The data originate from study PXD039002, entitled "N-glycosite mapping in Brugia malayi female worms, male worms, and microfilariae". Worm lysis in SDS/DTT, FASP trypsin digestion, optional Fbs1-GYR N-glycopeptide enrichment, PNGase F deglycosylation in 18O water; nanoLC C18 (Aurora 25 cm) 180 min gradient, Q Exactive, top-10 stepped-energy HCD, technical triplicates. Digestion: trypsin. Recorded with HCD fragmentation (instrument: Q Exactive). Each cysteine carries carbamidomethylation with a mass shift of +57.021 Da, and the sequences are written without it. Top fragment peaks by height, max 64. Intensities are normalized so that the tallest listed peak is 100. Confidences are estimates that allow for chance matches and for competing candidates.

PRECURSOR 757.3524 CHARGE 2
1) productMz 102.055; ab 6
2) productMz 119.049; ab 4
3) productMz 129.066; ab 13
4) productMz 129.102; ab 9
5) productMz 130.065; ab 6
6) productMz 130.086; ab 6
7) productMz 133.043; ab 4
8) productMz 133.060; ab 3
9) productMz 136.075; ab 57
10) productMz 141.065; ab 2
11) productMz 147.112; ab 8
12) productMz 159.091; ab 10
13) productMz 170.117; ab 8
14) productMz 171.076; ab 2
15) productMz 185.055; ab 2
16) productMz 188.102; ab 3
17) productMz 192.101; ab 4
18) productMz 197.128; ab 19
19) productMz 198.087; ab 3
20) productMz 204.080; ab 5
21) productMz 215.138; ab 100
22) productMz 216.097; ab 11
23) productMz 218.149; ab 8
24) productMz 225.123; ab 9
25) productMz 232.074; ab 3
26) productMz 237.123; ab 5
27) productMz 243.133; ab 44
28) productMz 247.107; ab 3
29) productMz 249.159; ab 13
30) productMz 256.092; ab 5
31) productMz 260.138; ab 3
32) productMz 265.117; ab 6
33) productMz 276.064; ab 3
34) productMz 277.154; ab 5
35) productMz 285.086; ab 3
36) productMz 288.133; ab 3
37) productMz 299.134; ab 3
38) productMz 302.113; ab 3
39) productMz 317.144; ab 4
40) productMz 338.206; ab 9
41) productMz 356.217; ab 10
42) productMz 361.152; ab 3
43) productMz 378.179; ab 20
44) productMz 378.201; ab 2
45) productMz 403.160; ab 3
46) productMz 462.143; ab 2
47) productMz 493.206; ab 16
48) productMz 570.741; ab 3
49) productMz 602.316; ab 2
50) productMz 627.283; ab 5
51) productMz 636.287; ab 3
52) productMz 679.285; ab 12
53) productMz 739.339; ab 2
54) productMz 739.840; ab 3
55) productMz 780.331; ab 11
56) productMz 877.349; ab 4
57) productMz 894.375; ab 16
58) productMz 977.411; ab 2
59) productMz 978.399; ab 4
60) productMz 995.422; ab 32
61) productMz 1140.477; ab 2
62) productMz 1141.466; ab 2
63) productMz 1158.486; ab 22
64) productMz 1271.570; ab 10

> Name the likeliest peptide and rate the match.
* EILYTNTWDCAK - very strong

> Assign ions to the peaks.
215.138 [a2+] | 136.075 [Y immonium] | 243.133 [b2+] | 995.422 [y8+] | 1158.486 [y9+] | 378.179 [y3+] | 894.375 [y7+] | 493.206 [y4+] | 249.159 [int. LY-CO] | 679.285 [y5+] | 216.097 [int. TN] | 780.331 [y6+] | 159.091 [W immonium] | 1271.570 [y10+] | 356.217 [b3+] | 225.123 [b2-H2O+] | 338.206 [b3-H2O+] | 129.102 [y1-H2O+] | 147.112 [y1+] | 218.149 [y2+] | 265.117 [int. YT] | 130.086 [y1-NH3+] | 102.055 [a1+] | 277.154 [int. LY] | 204.080 [int. CA-CO] | 627.283 [y10-H2O++] | 237.123 [int. YT-CO] | 317.144 [int. TNT] | 133.043 [C(cam) immonium] | 978.399 [y8-NH3+] | 877.349 [y7-NH3+] | 260.138 [int. TW-CO] | 403.160 [int. TWD] | 288.133 [int. TW] | 276.064 [int. DC] | 636.287 [y10++] | 302.113 [int. WD] | 198.087 [int. TN-H2O] | 232.074 [int. CA] | 361.152 [y3-NH3+] | 299.134 [int. TNT-H2O] | 570.741 [y9-H2O++] | 247.107 [int. YT-H2O] | 188.102 [int. TN-CO] | 462.143 [int. WDC] | 378.201 [int. LYT] | 1140.477 [y9-H2O+] | 602.316 [b5-H2O+] | 977.411 [y8-H2O+] | 1141.466 [y9-NH3+]

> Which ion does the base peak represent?
m/z 215.138, ion a2+, the first 2 residues (EI), charge 1+, minus CO.

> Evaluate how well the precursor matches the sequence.
The calculated m/z comes out at 757.3532, for an error of -1.1 ppm.